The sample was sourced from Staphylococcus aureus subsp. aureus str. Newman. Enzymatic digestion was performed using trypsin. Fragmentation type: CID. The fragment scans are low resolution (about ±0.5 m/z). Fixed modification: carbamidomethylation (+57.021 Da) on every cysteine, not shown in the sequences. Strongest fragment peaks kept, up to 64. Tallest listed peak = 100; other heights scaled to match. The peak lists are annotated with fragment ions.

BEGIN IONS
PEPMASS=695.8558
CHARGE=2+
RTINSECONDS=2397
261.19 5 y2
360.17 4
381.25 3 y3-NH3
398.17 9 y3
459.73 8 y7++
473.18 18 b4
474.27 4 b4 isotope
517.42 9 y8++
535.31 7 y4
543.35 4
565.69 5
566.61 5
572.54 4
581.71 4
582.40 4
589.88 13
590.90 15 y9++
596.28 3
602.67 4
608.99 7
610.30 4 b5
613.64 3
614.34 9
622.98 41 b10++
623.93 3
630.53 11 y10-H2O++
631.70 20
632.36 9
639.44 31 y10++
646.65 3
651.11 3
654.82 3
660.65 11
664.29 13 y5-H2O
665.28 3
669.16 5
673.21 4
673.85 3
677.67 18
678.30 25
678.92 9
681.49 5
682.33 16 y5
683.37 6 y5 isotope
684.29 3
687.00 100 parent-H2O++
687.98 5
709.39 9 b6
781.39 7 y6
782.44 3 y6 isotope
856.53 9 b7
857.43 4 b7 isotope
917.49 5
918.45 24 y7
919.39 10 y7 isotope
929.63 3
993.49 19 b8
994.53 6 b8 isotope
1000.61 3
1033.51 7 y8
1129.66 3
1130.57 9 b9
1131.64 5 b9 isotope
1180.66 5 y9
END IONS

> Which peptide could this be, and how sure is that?
LPFDHVFHHNK
Confidence: 99%

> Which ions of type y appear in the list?
y2, y3, y4, y5, y6, y7, y8, y9 and y10.

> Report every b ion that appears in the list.
b4, b5, b6, b7, b8, b9 and b10.

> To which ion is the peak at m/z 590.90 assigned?
The signal at m/z 590.90 corresponds to y9++, namely the last 9 residues (FDHVFHHNK), charge 2+.

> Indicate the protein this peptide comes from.
NADPH-dependent oxidoreductase (nfrA, Q99WJ6), residues 178 to 188.